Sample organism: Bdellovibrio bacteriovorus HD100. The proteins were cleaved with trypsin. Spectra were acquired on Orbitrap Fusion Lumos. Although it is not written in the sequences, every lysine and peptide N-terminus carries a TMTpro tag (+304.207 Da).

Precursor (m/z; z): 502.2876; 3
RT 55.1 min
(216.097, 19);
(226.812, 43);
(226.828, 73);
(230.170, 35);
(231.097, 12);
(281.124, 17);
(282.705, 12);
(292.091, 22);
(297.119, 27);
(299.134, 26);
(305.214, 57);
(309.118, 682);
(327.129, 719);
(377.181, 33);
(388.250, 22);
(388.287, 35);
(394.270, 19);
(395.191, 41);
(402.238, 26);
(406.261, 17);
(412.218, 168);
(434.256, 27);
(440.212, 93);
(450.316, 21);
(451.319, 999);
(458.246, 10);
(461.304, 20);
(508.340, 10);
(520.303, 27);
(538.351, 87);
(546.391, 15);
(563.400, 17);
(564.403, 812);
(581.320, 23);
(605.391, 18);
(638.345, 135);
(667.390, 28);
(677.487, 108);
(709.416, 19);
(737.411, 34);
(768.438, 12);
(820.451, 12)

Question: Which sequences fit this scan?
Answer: EFGVTESK (99%)

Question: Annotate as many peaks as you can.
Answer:
m/z 451.319: y1
m/z 538.351: y2
m/z 667.390: y3
m/z 768.438: y4
m/z 434.256: b1
m/z 581.320: b2
m/z 638.345: b3
m/z 737.411: b4
m/z 820.451: b5-18
m/z 406.261: a1
m/z 709.416: a4
m/z 305.214: intact tag

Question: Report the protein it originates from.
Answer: Major facilitator family transporter (Bd0693, Q6MPZ5), residues 37 to 44.